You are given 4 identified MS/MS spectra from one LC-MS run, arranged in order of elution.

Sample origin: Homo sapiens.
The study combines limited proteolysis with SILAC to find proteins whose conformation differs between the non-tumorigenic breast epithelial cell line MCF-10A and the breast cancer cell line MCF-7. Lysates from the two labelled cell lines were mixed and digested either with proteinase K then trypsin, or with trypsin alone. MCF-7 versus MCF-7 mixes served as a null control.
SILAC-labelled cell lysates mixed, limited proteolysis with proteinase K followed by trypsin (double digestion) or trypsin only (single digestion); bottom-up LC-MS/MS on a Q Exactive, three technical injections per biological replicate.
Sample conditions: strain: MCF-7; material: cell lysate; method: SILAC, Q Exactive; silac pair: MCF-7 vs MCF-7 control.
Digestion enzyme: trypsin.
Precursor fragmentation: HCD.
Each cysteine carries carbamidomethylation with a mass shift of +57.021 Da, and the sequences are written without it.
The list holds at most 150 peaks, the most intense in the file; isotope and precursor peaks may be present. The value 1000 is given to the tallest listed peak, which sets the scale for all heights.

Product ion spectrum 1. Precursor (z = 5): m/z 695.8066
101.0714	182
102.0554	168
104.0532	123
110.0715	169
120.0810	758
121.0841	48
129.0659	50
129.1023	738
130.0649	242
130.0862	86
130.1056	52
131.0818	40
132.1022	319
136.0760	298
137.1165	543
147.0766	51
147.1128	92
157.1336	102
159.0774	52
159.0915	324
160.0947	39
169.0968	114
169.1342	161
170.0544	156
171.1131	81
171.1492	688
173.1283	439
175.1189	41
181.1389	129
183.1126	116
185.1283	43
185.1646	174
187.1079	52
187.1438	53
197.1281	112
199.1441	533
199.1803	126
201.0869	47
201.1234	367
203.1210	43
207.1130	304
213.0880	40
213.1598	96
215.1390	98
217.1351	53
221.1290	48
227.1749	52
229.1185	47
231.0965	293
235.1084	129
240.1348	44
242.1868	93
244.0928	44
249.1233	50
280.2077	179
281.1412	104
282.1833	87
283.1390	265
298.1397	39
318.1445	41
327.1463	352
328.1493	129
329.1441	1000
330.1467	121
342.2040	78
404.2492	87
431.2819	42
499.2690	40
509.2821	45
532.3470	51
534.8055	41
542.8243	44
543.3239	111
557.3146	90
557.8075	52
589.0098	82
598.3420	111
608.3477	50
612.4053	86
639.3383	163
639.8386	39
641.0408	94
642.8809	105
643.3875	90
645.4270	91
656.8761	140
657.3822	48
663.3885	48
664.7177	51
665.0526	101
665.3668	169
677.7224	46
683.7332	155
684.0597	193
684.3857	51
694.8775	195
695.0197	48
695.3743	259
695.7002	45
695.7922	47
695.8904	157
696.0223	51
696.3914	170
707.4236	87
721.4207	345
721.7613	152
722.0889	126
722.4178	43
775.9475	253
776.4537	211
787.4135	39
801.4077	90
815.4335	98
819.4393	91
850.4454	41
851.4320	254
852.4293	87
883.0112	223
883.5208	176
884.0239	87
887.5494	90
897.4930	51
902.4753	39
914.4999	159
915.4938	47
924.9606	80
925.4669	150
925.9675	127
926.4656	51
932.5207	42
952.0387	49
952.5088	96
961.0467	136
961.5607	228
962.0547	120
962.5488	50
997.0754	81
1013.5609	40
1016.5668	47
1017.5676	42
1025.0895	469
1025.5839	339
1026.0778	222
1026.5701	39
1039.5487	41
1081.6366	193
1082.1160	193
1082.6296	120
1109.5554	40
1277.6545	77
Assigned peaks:
y1 +K 147.1128
y3 +KE 404.2492
y4 +K 532.3470
y5 +L 645.4270
y7 +EL 887.5494
y13++ 707.4236
y14++ +H 775.9475
y16++ +TL 883.0112
y16+++ 589.0098
y18++ +GV 961.0467
y18+++ 641.0408
y19+++ +A 664.7177
y20++ +G 1025.0895
y20+++ 683.7332
y21++ +I 1081.6366
y21+++ 721.4207
b2 +VV 199.1441
b9 1013.5609
b12++ +VTV 656.8761
y1-H2O 129.1023
y1-NH3 130.0862
y20-NH3++ 1016.5668
b11-H2O++ 598.3420
b18-NH3++ 897.4930
a2 171.1492
immonium Q 101.0714
immonium E 102.0554
immonium H 110.0715
y1-H2O 13C 130.1056
b12++ 13C 657.3822
y19+++ 13C 665.0526
y21+++ 13C 721.7613
y14++ 13C 776.4537
y16++ 13C 883.5208
y16++ 13C2 884.0239
y20++ 13C 1025.5839
y20++ 13C2 1026.0778
Matches:
- VVLKSKDDQVTVIGAGVTLHEALAAAELLKKEK selected as M+1 90%
Modifications: none | Calculated monoisotopic mass: 3472.9869 Da | Organism: Homo sapiens | Neutral mass: 3473.997 Da (M+1 peak)

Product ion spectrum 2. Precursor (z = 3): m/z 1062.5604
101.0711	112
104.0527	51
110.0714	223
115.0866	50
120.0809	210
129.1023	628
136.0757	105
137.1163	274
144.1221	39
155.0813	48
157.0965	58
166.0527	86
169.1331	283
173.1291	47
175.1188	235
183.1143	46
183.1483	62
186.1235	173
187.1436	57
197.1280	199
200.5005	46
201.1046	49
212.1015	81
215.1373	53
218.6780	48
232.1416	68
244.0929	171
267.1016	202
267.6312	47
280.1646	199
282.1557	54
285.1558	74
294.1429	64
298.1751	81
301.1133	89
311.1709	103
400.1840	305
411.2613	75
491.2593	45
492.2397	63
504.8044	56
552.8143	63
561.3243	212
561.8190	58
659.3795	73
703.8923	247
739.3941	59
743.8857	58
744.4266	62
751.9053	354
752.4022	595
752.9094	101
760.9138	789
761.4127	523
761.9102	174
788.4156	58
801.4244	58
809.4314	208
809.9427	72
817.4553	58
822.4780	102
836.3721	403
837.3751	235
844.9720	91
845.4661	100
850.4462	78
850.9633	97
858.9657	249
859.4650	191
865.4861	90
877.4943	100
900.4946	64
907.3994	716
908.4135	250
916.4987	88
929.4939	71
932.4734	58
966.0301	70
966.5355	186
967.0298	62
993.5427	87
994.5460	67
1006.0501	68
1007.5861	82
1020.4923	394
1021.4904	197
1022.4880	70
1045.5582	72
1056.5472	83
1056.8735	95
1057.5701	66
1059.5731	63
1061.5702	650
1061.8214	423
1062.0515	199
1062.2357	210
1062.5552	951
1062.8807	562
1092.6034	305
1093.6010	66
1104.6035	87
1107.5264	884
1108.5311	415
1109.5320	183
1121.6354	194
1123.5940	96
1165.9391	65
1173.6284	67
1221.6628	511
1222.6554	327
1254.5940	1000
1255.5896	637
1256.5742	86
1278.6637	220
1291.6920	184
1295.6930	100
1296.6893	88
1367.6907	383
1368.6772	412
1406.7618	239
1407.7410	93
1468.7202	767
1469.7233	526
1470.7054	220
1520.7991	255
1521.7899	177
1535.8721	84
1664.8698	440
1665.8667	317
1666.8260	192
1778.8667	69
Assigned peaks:
y1 +R 175.1188
y3 +MW 492.2397
y6 +TNE 836.3721
y7 +A 907.3994
y8 +L 1020.4923
y9 +S 1107.5264
y10 +F 1254.5940
y11 +I 1367.6907
y12 +T 1468.7202
y14 +PV 1664.8698
y15 +N 1778.8667
b2 +VG 157.0965
b3 +Q 285.1558
b4 +D 400.1840
b8 865.4861
b9 +Q 993.5427
b10 +V 1092.6034
b11 +E 1221.6628
b12 +G 1278.6637
b13 +K 1406.7618
b13++ 703.8923
b14 +N 1520.7991
b14++ 760.9138
b15++ +P 809.4314
b16++ +V 858.9657
b18++ +TI 966.0301
b14-H2O++ 751.9053
b14-NH3++ 752.4022
b16-NH3++ 850.4462
b17-H2O++ 900.4946
a2 129.1023
precursor-NH3+++ 1056.5472
internal-PV-CO 169.1331
internal-GK 186.1235
internal-TI-CO 187.1436
internal-PV 197.1280
internal-NP 212.1015
internal-TI 215.1373
internal-QD 244.0929
internal-PVT-H2O 280.1646
internal-PVT 298.1751
internal-GQD 301.1133
internal-NPV 311.1709
internal-PVTI 411.2613
immonium Q 101.0711
immonium M 104.0527
immonium F 120.0809
b14-NH3++ 13C 752.9094
b14++ 13C 761.4127
b14++ 13C2 761.9102
y6 13C 837.3751
b16++ 13C 859.4650
b18++ 13C 966.5355
b18++ 13C2 967.0298
b9 13C 994.5460
y8 13C 1021.4904
y8 13C2 1022.4880
precursor-NH3+++ 13C 1056.8735
b10 13C 1093.6010
y9 13C 1108.5311
y9 13C2 1109.5320
y10 13C 1255.5896
y12 13C 1469.7233
b14 13C 1521.7899
y14 13C 1665.8667
Matches:
- VGQDPVLRQVEGKNPVTIFSLATNEMWR selected as M+1 90%
Modifications: none | Calculated monoisotopic mass: 3183.6499 Da | Organism: Homo sapiens | Neutral mass: 3184.659 Da (M+1 peak)

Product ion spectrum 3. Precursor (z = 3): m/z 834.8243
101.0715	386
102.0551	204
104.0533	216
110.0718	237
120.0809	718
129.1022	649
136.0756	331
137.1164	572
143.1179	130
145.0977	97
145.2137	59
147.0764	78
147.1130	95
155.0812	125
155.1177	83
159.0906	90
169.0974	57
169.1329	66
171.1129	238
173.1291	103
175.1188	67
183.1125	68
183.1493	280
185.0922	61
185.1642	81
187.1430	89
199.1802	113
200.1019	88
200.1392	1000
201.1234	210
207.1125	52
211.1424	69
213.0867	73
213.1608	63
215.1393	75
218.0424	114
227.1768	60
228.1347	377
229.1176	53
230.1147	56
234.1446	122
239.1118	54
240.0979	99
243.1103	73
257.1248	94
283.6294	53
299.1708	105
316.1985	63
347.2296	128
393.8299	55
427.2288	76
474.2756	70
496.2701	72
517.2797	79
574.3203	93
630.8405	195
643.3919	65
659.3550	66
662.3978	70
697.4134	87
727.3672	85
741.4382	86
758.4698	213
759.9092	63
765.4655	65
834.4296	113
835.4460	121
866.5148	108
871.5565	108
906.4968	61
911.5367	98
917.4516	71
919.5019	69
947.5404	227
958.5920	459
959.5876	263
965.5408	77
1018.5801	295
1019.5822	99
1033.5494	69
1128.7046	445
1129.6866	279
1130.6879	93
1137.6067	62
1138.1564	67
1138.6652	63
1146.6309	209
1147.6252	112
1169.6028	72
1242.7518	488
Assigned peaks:
y1 +K 147.1130
y2 +S 234.1446
y3 +L 347.2296
y7 758.4698
y8 +L 871.5565
y9 +S 958.5920
y11 +GI 1128.7046
b2 +NI 228.1347
b9 947.5404
b9++ 474.2756
b10 +A 1018.5801
b11 +Q 1146.6309
b12++ +N 630.8405
y1-H2O 129.1022
y7-NH3 741.4382
a2 200.1392
internal-LAN 299.1708
internal-AQNL 427.2288
immonium Q 101.0715
y9 13C 959.5876
b10 13C 1019.5822
b11 13C 1147.6252
Matches:
- NIPRGPQLAAQNLGISLANLLLSK selected as M+1 85%
Modifications: none | Calculated monoisotopic mass: 2500.4489 Da | Organism: Homo sapiens | Neutral mass: 2501.451 Da (M+1 peak)

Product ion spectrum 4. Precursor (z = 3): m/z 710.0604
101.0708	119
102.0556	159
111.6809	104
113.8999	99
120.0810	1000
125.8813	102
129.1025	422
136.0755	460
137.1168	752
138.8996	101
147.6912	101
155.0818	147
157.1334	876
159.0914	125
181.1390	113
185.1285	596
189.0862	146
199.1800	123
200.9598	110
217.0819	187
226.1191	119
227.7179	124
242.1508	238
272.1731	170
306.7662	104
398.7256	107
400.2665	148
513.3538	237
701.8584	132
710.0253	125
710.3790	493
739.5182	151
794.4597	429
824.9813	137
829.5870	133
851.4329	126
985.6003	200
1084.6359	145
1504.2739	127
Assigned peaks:
y2 +PR 272.1731
y3 +K 400.2665
y4 +L 513.3538
y6 +LI 739.5182
y8 +MD 985.6003
y9 +V 1084.6359
b2 +AI 185.1285
a2 157.1334
immonium Q 101.0708
immonium E 102.0556
immonium W 159.0914
Matches:
- AILQNSWTEVMDLILKPR selected as M+1 85%
Modifications: none | Calculated monoisotopic mass: 2126.1558 Da | Organism: Homo sapiens | Neutral mass: 2127.159 Da (M+1 peak)